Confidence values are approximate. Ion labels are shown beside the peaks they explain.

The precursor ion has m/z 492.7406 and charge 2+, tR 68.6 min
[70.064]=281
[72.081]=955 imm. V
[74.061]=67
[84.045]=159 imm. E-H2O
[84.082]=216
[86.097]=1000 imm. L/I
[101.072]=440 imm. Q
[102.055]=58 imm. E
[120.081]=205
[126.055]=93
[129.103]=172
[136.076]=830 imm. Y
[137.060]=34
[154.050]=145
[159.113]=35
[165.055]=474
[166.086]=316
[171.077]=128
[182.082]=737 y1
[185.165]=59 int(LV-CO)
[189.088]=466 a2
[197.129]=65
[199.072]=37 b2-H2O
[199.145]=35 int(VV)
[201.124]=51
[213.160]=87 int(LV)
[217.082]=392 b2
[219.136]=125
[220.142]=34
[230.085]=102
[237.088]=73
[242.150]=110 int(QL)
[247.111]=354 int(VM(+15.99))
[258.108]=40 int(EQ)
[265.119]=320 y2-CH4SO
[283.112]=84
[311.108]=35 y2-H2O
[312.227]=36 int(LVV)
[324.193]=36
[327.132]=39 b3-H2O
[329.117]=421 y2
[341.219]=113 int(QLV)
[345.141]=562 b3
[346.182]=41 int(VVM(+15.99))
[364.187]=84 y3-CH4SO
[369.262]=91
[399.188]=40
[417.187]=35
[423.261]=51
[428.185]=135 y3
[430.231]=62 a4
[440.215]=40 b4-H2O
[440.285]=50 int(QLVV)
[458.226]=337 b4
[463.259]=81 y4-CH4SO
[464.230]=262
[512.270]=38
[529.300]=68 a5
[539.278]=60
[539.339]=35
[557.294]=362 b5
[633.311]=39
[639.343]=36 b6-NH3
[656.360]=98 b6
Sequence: SEQLVVM(+15.99)Y
Certainty: 99%
Mods: oxidation on M7; Precursor mass error: +3.3 ppm; Backbone bonds with an ion: 6 of 7; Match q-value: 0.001; Source protein: Nucleus accumbens-associated protein 2 (NACC2, Q96BF6)

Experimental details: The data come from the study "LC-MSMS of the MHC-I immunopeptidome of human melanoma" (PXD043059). The sample is from Homo sapiens. Recorded for this sample: extract: MHC class I immunoprecipitated peptides. Which protease was used? None; the peptides were measured undigested. MS used: orbitrap.